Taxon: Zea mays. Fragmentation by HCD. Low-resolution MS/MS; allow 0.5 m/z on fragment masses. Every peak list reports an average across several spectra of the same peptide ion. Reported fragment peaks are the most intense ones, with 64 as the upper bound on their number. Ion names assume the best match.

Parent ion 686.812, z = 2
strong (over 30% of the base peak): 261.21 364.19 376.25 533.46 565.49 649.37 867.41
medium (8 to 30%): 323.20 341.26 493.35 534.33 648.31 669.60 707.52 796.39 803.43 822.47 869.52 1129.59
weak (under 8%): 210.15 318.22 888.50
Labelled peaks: {"261.21": "y2 +NK", "376.25": "y3 +D", "707.52": "y6 +M(+15.99)AL", "822.47": "y7 +D", "1129.59": "y10 +HGL", "565.49": "y10^2", "364.19": "b3-NH3", "648.31": "b6-H2O", "649.37": "b6-NH3", "796.39": "b7-NH3", "867.41": "b8-NH3"}
Candidate peptides:
- QDHGLDM(+15.99)ALDNK - strong
Modified residues: oxidation on M7
Chemical formula: C55H89N17O22S
Calculated mass: 1371.6089 Da
Explained intensity: 69%